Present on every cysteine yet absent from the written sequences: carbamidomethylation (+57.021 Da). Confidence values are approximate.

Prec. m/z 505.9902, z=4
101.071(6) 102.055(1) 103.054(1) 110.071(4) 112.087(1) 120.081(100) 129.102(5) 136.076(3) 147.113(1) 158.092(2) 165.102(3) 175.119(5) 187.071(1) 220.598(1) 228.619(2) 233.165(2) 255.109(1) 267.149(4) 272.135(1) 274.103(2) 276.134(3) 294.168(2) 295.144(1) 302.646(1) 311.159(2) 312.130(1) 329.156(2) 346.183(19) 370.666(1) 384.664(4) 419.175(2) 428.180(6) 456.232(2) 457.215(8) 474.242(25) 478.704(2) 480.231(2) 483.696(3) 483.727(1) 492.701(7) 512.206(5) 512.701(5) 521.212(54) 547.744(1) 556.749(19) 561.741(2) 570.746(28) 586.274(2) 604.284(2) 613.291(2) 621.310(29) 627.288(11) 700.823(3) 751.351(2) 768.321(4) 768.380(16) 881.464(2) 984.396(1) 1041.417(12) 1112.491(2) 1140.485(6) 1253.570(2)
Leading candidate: HRGECQSEGVLFFQGNR [near certain]
Formula: C85H129N29O27S; Theoretical neutral mass: 2019.9333 Da; Mass error: -0.8 ppm; Share of listed intensity explained: 89%; Bond coverage: 12 of 16; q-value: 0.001; Order taken from the database: H1-R2, G3-E4, C5-Q6, G15-N16
Interpreted peaks: [(120.08, "immonium F"), (521.21, "b(9)^2"), (621.31, "y(5)"), (570.75, "b(10)^2"), (474.24, "y(4)"), (346.18, "y(3)"), (768.38, "y(6)"), (1041.42, "b(9)"), (627.29, "b(11)^2"), (457.22, "y(4)-17"), (492.70, "b(8)^2"), (1140.49, "b(10)"), (101.07, "immonium Q"), (428.18, "b(7)^2"), (175.12, "y(1)"), (512.70, "b(9)-17^2"), (512.21, "b(9)-18^2"), (110.07, "immonium H"), (768.32, "b(6)"), (267.15, "int FF-28"), (384.66, "b(6)^2"), (483.70, "b(8)-18^2"), (700.82, "b(12)^2"), (276.13, "int FQ"), (274.10, "int SEG"), (1112.49, "a(10)"), (456.23, "y(4)-18"), (419.18, "b(7)-18^2"), (881.46, "y(7)"), (561.74, "b(10)-18^2"), (311.16, "y(5)^2"), (604.28, "y(5)-17"), (1253.57, "b(11)"), (751.35, "y(6)-17"), (480.23, "b(4)"), (294.17, "b(2)"), (329.16, "y(3)-17"), (158.09, "y(1)-17"), (302.65, "y(5)-17^2"), (112.09, "immonium R-17"), (984.40, "b(8)"), (102.06, "immonium E"), (272.14, "y(2)-17"), (187.07, "int GE"), (295.14, "int FF")]

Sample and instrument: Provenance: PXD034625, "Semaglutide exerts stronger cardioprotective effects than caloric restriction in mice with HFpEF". Source species: Mus musculus. Conditions of this sample: material: blood plasma. Proteins were digested with trypsin. Dissociation method: HCD.